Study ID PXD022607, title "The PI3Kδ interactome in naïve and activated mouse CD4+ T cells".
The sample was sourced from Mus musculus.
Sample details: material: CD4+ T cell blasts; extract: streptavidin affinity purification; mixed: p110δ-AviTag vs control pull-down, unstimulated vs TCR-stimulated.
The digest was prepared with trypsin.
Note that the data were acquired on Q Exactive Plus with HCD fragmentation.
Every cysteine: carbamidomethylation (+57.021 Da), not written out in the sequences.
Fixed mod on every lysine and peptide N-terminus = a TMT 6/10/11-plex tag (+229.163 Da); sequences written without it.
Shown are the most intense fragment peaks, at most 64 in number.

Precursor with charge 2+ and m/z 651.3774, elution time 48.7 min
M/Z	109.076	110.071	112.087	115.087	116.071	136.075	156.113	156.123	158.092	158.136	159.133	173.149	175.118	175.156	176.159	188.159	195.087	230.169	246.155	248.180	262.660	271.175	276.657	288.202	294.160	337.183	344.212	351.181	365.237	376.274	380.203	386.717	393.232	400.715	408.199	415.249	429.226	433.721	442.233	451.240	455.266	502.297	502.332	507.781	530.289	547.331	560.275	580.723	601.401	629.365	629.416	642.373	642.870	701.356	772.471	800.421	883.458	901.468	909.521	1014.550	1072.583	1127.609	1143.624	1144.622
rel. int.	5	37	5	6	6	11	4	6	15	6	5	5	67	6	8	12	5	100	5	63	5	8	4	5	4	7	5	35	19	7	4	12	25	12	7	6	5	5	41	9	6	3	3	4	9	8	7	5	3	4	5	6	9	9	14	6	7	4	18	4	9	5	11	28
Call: YHGNVTLLR (prob. 99%)
Formula: C56[13C]4H97N16[15N]O15
Mass error: -4.0 ppm
Explained intensity: 64%
Bonds covered: 7 of 8
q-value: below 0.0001
Residues whose order the peaks leave open: G3-N4
Interpreted peaks: {"H immonium": 110.071, "R-NH3 immonium": 112.087, "Y immonium": 136.075, "y1-NH3": 158.092, "y1": 175.118, "internal HG": 195.087, "whole tag": 230.169, "y2-NH3": 271.175, "y2": 288.202, "b4^2": 351.181, "a1": 365.237, "b1": 393.232, "b5^2": 400.715, "internal HGNV": 408.199, "b6-H2O^2": 442.233, "b6^2": 451.240, "y8^2": 455.266, "a2": 502.297, "y4": 502.332, "b7^2": 507.781, "b2": 530.289, "y5": 601.401, "parent-H2O^2": 642.373, "parent-NH3^2": 642.870, "b4": 701.356, "y7": 772.471, "b5": 800.421, "b6-H2O": 883.458, "b6": 901.468, "y8": 909.521, "b7": 1014.550}